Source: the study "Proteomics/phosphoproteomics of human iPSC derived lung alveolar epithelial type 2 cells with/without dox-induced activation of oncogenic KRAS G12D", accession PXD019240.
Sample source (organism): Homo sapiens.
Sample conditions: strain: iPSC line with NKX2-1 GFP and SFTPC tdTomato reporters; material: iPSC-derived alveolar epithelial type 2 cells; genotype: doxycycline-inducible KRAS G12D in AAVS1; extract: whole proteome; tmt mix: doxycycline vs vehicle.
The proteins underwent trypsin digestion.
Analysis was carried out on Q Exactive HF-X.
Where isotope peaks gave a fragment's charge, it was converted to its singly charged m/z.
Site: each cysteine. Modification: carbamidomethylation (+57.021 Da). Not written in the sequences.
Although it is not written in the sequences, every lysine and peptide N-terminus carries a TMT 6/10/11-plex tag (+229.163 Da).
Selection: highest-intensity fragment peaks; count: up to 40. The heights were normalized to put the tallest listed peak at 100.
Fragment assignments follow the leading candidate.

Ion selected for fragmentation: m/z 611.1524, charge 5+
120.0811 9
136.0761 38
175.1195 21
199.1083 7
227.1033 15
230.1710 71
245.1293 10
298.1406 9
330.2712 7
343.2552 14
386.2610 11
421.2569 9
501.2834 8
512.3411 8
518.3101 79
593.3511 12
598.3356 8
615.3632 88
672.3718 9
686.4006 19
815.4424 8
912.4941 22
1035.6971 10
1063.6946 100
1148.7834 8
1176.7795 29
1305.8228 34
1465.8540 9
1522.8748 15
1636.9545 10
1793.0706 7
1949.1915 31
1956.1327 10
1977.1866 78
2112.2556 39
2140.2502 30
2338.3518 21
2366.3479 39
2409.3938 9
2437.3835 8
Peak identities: 175.1195 is y1, 421.2569 is y3, 518.3101 is y4, 615.3632 is y5, 686.4006 is y6, 815.4424 is y7, 912.4941 is y8, 343.2552 is b1, 593.3511 is b3, 1063.6946 is b5, 1176.7795 is b6, 1305.8228 is b7, 1465.8540 is b8, 1522.8748 is b9, 1977.1866 is b11, 2140.2502 is b12, 2366.3479 is b14, 2437.3835 is b15, 501.2834 is y4-NH3, 598.3356 is y5-NH3, 1035.6971 is a5, 1148.7834 is a6, 1949.1915 is a11, 2112.2556 is a12, 2338.3518 is a14, 2409.3938 is a15, 199.1083 is int. PE-CO, 227.1033 is int. PE, 245.1293 is int. PF, 298.1406 is int. PEA, 512.3411 is int. GPK, 672.3718 is int. CGPK, 120.0811 is immonium F, 136.0761 is immonium Y, 230.1710 is tag ion
Proposed peptide: IYSLKIECGPKYPEAPPFVR (confident)
Elemental formula: C135[13C]12H230N29[15N]3O35S
Error: +0.7 ppm
Share of listed intensity explained: 95%
Bonds covered: 15 of 19
Source protein: Ubiquitin-conjugating enzyme E2 variant 1 (UBE2V1, Q13404)
Residues: 64-83
Species: Homo sapiens
Observed mass: 3050.726 Da